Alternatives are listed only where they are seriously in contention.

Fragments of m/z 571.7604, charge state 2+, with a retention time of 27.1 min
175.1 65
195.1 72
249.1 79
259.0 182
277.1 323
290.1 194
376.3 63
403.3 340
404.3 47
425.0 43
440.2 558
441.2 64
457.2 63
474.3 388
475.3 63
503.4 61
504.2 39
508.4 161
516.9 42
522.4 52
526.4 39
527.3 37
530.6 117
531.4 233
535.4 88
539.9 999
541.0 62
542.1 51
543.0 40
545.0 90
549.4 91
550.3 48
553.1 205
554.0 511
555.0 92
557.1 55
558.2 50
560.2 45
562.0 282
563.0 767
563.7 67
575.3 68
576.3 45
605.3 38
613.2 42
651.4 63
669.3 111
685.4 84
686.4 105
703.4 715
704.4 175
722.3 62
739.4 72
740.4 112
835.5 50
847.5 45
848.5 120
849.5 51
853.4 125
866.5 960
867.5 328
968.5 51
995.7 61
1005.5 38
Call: M[Oxidation]EYQTALDR
Estimated probability: 0.99
Runners-up: none
Modified residues: oxidation on M1
Peak annotations: 175.1: y1; 249.1: a2; 259.0: b2-H2O; 277.1: b2; 290.1: y2; 403.3: y3; 404.3: y3 isotope; 440.2: b3; 441.2: b3 isotope; 457.2: y4-NH3; 474.3: y4; 475.3: y4 isotope; 563.0: parent-H2O++; 575.3: y5; 651.4: b5-H2O; 669.3: b5; 685.4: y6-H2O; 686.4: y6-NH3; 703.4: y6; 704.4: y6 isotope; 722.3: b6-H2O; 740.4: b6; 835.5: b7-H2O; 848.5: y7-H2O; 853.4: b7; 866.5: y7; 867.5: y7 isotope; 968.5: b8

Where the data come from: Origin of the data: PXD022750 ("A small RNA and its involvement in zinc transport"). The sample was taken from Haloferax volcanii. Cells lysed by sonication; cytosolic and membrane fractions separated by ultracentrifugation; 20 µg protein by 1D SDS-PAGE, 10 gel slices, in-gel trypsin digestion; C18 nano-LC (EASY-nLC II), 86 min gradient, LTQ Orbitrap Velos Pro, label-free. The sample: strain: H66; genotype: wild type; material: cells; extract: cytosolic fraction; medium: Hv-Ca medium with uracil; time: exponential phase (OD650 0.6-0.74). Cleavage enzyme: trypsin. Fragmentation was carried out by CID, with LTQ Orbitrap Velos as the instrument. Low-resolution MS/MS; allow 0.5 m/z on fragment masses.